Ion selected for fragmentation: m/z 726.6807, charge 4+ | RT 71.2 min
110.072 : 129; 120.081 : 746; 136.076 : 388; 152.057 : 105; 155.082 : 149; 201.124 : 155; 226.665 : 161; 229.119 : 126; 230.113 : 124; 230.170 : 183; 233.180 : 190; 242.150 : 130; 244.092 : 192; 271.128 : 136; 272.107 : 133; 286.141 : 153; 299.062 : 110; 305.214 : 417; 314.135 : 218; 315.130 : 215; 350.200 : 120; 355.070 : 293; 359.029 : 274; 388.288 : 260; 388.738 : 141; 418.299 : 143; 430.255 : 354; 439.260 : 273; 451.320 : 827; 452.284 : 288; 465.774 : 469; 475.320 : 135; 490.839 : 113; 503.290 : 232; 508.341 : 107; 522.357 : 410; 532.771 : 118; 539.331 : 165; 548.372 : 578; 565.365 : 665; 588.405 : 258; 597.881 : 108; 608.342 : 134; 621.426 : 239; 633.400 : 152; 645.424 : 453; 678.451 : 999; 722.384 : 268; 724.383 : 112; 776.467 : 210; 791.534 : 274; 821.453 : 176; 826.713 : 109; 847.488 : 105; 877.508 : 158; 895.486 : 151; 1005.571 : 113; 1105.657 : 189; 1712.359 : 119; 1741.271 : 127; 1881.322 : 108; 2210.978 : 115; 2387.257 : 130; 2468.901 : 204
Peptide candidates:
1. [+304.2071]-FLILQGEVEQIAM[+15.9949]MK[+304.2071]PK[+304.2071]	about even, 50%
2. [+304.2071]-FLILQGEVEQIAMM[+15.9949]K[+304.2071]PK[+304.2071]	about even, 45%
The peaks do not settle the modification site.
What each peak is, assuming the first: y(1) = 451.320, y(2) = 548.372, y(3)++ = 490.839, b(1) = 452.284, b(2) = 565.365, b(3) = 678.451, b(4) = 791.534, b(7) = 1105.657, internal-GEV = 286.141, internal-QGE = 315.130, imm(F) = 120.081, whole tag = 305.214

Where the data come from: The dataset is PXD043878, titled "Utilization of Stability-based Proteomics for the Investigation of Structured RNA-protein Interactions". Organism of origin: Homo sapiens. The sample: strain: LNCaP; material: nuclear lysate. Digestion enzyme: trypsin. MS2 spectra: HCD, acquired on Orbitrap Exploris 480.